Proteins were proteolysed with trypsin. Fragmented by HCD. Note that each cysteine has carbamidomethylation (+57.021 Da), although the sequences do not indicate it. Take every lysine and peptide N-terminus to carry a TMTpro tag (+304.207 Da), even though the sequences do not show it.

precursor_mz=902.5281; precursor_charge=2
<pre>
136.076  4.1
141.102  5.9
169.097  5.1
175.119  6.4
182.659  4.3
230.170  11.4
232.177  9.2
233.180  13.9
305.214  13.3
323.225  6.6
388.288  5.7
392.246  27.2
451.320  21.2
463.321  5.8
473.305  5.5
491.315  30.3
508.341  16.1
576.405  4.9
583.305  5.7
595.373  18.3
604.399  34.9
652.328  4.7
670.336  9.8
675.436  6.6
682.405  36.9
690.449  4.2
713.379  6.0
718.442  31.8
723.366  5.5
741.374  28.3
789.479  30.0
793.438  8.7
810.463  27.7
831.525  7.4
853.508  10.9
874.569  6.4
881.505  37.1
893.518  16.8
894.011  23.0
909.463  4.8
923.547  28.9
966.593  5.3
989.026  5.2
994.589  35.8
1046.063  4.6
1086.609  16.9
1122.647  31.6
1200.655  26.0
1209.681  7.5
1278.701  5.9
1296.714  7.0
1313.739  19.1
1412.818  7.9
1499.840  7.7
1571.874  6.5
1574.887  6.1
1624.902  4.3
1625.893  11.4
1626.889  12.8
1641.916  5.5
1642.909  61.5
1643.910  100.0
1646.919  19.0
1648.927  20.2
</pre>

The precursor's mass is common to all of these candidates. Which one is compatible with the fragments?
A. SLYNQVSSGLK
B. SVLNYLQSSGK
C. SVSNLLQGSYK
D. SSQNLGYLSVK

B.

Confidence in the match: 99%
Matched peaks: 136.076 imm. Y, 305.214 tag ion, 392.246 b1, 451.320 y1, 463.321 a2, 473.305 b2-H2O, 491.315 b2, 508.341 y2, 576.405 a3, 595.373 y3, 604.399 b3, 682.405 y4, 690.449 a4, 718.442 b4, 793.438 y5-NH3, 810.463 y5, 853.508 a5, 881.505 b5, 893.518 precursor-H2O^2, 894.011 precursor-NH3^2, 923.547 y6, 966.593 a6, 994.589 b6, 1086.609 y7, 1122.647 b7, 1200.655 y8, 1209.681 b8, 1278.701 b9-H2O, 1296.714 b9, 1313.739 y9, 1412.818 y10